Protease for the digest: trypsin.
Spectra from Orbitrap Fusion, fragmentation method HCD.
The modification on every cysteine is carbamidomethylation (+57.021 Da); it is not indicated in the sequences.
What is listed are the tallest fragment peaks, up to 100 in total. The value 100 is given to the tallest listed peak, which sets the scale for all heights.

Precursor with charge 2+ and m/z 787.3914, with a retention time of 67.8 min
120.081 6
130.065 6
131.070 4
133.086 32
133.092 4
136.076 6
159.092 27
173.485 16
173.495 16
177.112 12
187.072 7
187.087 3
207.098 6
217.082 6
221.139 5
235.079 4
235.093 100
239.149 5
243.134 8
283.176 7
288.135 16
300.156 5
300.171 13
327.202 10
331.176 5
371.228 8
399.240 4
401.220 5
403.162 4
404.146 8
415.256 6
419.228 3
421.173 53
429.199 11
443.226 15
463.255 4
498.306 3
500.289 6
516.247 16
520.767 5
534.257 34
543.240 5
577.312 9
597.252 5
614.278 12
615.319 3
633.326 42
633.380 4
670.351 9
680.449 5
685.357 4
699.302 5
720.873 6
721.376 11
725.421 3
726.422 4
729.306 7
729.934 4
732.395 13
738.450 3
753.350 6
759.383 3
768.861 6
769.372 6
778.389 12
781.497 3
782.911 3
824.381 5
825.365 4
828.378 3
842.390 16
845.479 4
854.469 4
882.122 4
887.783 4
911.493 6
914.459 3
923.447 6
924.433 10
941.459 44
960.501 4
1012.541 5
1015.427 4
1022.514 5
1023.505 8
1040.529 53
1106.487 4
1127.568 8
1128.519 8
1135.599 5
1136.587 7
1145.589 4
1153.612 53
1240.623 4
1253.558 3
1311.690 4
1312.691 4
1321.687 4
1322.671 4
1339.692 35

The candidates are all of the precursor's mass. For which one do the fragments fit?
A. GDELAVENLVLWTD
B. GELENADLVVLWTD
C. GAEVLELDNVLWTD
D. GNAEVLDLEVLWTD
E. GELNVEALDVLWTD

B. Count of matched b and y ions: 9 for A, 19 for B, 8 for C, 8 for D and 10 for E.

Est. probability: 99%
Peak identities: 235.093 is y2, 421.173 is y3, 1040.529 is b10, 1153.612 is b11, 941.459 is b9, 633.326 is y5, 1339.692 is b12, 534.257 is y4, 159.092 is Imm-W, 516.247 is y4-H2O, 288.135 is internal WT, 842.390 is b8, 300.171 is internal LW, 732.395 is y6, 778.389 is precursor-H2O(2+), 614.278 is b6, 429.199 is b4, 924.433 is b9-NH3, 1023.505 is b10-NH3, 243.134 is internal EL, 1127.568 is y10-H2O, 729.306 is b7, 1136.587 is b11-NH3, 187.072 is b2, 217.082 is y2-H2O, 923.447 is b9-H2O, 500.289 is internal VLWT, 1022.514 is b10-H2O, 597.252 is b6-NH3, 1135.599 is b11-H2O, 300.156 is b3, 401.220 is internal LWT, 824.381 is b8-H2O, 543.240 is b5, 403.162 is y3-H2O, 1312.691 is a12 iso1, 825.365 is b8-NH3, 1322.671 is b12-NH3, 960.501 is y8, 399.240 is internal VLW, 1311.690 is a12, 1145.589 is y10, 1321.687 is b12-H2O, 845.479 is y7, 498.306 is internal VVLW, 615.319 is y5-H2O